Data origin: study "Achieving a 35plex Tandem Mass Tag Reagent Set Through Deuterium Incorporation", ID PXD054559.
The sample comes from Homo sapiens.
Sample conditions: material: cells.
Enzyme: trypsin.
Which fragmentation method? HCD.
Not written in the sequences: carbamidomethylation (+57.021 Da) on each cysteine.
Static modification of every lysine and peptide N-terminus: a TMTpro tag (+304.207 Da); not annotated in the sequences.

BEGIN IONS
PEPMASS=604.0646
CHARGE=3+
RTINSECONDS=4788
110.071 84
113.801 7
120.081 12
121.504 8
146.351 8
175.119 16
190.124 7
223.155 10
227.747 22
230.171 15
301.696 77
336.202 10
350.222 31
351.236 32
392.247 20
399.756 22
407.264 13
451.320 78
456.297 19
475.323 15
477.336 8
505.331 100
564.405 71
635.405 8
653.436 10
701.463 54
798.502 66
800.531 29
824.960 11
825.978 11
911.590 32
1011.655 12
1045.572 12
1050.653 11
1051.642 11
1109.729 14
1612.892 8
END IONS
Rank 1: SLPPVLVVHLK (99%)
Calculated mass: 1809.1737 Da | Precursor error: -1.0 ppm | Matched intensity: 67% | Backbone bonds with an ion: 8 of 10 | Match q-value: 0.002 | Protein: Ubiquitin carboxyl-terminal hydrolase 15 (USP15, Q9Y4E8) | Cleavage: one end was not made by the enzyme | Residues whose order the peaks leave open: P3-V5
Assigned peaks:
505.33 b2
110.07 Imm-H
451.32 y1
564.41 y2
798.50 b5
701.46 y3
351.24 y3²⁺
911.59 b6
350.22 VHL internal
800.53 y4
392.25 b1
1109.73 b8
407.26 LPPV internal
653.44 y9²⁺
336.20 VVH internal
477.34 a2